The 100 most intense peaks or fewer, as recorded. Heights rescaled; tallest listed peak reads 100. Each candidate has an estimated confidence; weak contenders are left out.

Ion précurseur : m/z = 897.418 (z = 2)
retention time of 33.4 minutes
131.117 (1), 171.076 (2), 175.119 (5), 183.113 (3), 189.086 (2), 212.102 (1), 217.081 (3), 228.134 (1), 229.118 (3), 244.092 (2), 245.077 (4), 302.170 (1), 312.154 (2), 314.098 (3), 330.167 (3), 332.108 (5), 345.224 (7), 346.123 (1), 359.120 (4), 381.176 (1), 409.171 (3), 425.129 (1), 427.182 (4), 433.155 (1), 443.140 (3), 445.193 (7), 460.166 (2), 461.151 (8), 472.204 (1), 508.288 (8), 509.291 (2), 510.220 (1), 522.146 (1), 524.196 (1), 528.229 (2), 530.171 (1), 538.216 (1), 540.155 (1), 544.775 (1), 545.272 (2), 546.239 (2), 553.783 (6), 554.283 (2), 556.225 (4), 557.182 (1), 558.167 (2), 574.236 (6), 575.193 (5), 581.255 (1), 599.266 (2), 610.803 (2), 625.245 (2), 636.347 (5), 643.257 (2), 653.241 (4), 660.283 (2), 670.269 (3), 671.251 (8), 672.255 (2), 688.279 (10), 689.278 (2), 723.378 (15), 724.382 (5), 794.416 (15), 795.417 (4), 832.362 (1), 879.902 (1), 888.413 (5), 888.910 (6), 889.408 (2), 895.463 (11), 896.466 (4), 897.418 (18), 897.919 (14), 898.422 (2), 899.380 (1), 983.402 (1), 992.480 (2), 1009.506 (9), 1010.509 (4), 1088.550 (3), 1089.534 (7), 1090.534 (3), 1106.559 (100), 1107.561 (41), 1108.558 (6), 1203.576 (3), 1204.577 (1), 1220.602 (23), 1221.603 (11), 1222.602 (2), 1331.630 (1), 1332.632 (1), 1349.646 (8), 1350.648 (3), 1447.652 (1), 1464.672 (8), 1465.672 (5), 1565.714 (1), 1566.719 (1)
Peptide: LN[Deamidated]TDENPNTASQYGIR 95%
PTMs: deamidation on N2; Chemical formula: C74H116N22O30; Calculated monoisotopic mass: 1792.8228 Da; Matched intensity: 91%; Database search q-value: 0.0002; Measured neutral mass: 1792.821 Da
Annotation: 175.119 y1, 189.086 internal N[Deamidated]T-CO, 212.102 internal NP, 217.081 internal N[Deamidated]T, 229.118 b2, 244.092 internal EN, 245.077 internal DE, 302.170 a3, 312.154 b3-H2O, 314.098 internal N[Deamidated]TD-H2O, 330.167 b3, 332.108 internal N[Deamidated]TD, 345.224 y3, 346.123 internal TDE, 359.120 internal DEN, 427.182 b4-H2O, 445.193 b4, 460.166 internal TDEN, 461.151 internal N[Deamidated]TDE, 508.288 y4, 509.291 y4 13C, 544.775 y10-H2O++, 545.272 y10-NH3++, 546.239 a5, 553.783 y10++, 554.283 y10++ 13C, 556.225 b5-H2O, 574.236 b5, 610.803 y11++, 636.347 y5, 660.283 a6, 670.269 b6-H2O, 671.251 b6-NH3, 672.255 b6-NH3 13C, 688.279 b6, 689.278 b6 13C, 723.378 y6, 724.382 y6 13C, 794.416 y7, 795.417 y7 13C, 832.362 y15-NH3++, 888.413 precursor-H2O++, 888.910 precursor-NH3++, 889.408 precursor-NH3++ 13C, 895.463 y8, 896.466 y8 13C, 897.418 precursor++, 897.919 precursor++ 13C, 898.422 precursor++ 13C2, 899.380 b8, 983.402 b9-NH3, 992.480 y9-NH3, 1009.506 y9, 1010.509 y9 13C, 1088.550 y10-H2O, 1089.534 y10-NH3, 1090.534 y10-NH3 13C, 1106.559 y10, 1107.561 y10 13C, 1108.558 y10 13C2, 1203.576 y11-NH3, 1204.577 y11-NH3 13C, 1220.602 y11, 1221.603 y11 13C, 1222.602 y11 13C2, 1331.630 y12-H2O, 1332.632 y12-H2O 13C, 1349.646 y12, 1350.648 y12 13C, 1447.652 y13-NH3, 1464.672 y13, 1465.672 y13 13C, 1565.714 y14, 1566.719 y14 13C

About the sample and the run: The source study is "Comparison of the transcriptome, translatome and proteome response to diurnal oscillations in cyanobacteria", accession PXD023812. This sample is of Synechocystis sp. PCC 6803 substr. GT-I origin. Sample details: strain: PCC 6803 substrain GT-I; material: cells; medium: BG-11; setting: turbidostat photobioreactor, artificial day-night light regime, 7% CO2. Enzyme: trypsin. Instrument = Q Exactive HF; fragmentation = HCD.